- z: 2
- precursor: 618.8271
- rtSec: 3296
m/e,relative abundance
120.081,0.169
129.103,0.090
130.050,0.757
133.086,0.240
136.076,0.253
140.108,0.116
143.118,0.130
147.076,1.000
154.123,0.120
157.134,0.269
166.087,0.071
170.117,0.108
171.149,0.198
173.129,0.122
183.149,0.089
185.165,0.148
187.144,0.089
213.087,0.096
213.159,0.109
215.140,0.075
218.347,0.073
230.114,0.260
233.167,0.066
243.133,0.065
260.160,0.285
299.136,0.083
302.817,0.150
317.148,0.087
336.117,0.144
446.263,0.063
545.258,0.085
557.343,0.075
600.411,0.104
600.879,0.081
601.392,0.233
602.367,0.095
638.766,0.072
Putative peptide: TQSLDYGIVLQ, near certain
Chemical formula: C55H89N13O19
Monoisotopic mass: 1235.6398 Da
Backbone bonds with an ion: 5 of 10
Measured neutral mass: 1235.640 Da
Specificity: one end was not made by the enzyme
Fragment annotation:
147.076: y1
260.160: y2
230.114: b2
317.148: b3
545.258: b5
130.050: y1-NH3
243.133: y2-NH3
213.087: b2-NH3
299.136: b3-H2O
185.165: int IV-CO
213.159: int IV
336.117: int DYG
136.076: Imm-Y

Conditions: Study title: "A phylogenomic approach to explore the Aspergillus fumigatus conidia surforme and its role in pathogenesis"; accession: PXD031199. Sample conditions: material: conidial surface peptides (trypsin shaving); medium: potato dextrose agar. Proteins were proteolysed with trypsin. Measured on Q Exactive HF.